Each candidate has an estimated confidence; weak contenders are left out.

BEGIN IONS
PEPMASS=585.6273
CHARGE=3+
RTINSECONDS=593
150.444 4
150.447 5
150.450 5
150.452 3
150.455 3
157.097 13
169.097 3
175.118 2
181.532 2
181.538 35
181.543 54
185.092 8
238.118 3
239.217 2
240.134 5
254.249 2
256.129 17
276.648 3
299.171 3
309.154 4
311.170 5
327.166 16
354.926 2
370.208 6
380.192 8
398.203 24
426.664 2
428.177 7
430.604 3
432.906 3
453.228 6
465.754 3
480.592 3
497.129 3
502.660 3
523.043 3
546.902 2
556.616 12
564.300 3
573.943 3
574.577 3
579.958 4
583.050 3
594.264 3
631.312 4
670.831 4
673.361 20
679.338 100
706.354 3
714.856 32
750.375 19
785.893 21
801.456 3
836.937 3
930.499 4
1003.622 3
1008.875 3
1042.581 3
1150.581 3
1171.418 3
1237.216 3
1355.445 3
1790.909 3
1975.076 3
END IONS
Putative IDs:
  SPAAAPGGTDEKPSGKER: 90%
Theoretical neutral mass: 1753.8595 Da
Mass error: +0.3 ppm
Explained intensity: 63%
From protein: 26S proteasome non-ATPase regulatory subunit 2 (PSMD2, Q13200)
Neutral mass: 1753.860 Da
Identified fragments: a2 at 157.097, internal PA at 169.097, y1 at 175.118, b2 at 185.092, b3-H2O at 238.118, internal PAA at 240.134, b3 at 256.129, a4 at 299.171, b4-H2O at 309.154, internal PAAA at 311.170, b4 at 327.166, a5 at 370.208, b5-H2O at 380.192, b5 at 398.203, internal PGGTD at 428.177, y8(2+) at 465.754, y17(3+) at 556.616, y13-NH3(2+) at 670.831, y6 at 673.361, y13(2+) at 679.338, y14(2+) at 714.856, y15(2+) at 750.375, y16(2+) at 785.893, y7 at 801.456, y8 at 930.499

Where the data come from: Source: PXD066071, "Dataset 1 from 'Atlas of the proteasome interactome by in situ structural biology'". This one is from Homo sapiens. Conditions of this sample: treatment: in situ SDA crosslinking with UV; fraction: SEC fraction 9. The peptides come from proteins digested with trypsin. Run on Orbitrap Eclipse.